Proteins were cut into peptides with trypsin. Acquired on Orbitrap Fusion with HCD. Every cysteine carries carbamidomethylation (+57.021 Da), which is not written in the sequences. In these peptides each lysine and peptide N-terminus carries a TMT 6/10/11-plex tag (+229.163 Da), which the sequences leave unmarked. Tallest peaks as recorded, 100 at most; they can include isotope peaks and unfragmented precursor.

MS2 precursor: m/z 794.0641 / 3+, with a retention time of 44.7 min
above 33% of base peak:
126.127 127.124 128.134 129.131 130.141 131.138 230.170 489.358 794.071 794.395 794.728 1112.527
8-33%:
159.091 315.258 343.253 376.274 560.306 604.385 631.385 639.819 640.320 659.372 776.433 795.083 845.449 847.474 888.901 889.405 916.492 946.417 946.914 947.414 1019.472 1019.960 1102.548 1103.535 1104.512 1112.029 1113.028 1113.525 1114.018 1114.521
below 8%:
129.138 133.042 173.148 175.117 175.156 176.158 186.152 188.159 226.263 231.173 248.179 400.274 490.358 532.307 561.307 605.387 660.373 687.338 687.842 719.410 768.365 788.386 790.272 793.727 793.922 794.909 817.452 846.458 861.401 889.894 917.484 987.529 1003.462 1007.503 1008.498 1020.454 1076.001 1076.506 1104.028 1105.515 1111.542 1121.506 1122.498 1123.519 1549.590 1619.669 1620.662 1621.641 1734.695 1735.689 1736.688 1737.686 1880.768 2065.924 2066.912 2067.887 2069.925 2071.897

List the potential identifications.
IGCVWAADRDCAGDDLK
How sure: near certain, 99%

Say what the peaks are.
[(126.127, "reporter"), (127.124, "reporter"), (128.134, "reporter"), (129.131, "reporter"), (129.138, "reporter"), (130.141, "reporter"), (131.138, "reporter"), (133.042, "imm C(cam)"), (159.091, "imm W"), (230.170, "cleaved tag"), (231.173, "cleaved tag+i"), (315.258, "a1"), (343.253, "b1"), (376.274, "y1"), (400.274, "b2"), (489.358, "y2"), (490.358, "y2+i"), (532.307, "a3"), (560.306, "b3"), (561.307, "b3+i"), (604.385, "y3"), (605.387, "y3+i"), (639.819, "y9²⁺"), (640.320, "y9²⁺+i"), (659.372, "b4"), (660.373, "b4+i"), (687.338, "b10²⁺"), (687.842, "b10²⁺+i"), (719.410, "y4"), (768.365, "y12²⁺"), (776.433, "y5"), (788.386, "precursor-NH3³⁺"), (817.452, "a5"), (845.449, "b5"), (846.458, "b5+i"), (847.474, "y6"), (861.401, "y13²⁺"), (888.901, "b14²⁺"), (889.405, "b14²⁺+i"), (916.492, "b6"), (946.417, "b15²⁺"), (946.914, "b15²⁺+i"), (947.414, "b15²⁺+2i"), (987.529, "b7"), (1007.503, "y7"), (1008.498, "y7+i"), (1019.472, "y16²⁺"), (1102.548, "b8"), (1104.512, "y8-H2O"), (1105.515, "y8-H2O+i")]

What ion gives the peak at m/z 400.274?
Ion: b2. m/z: 400.274. Corresponds to the first 2 residues (IG), charge 1+.

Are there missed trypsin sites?
1: after R9.

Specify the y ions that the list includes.
y1, y2, y3, y4, y5, y6, y7, y9, y12, y13 and y16.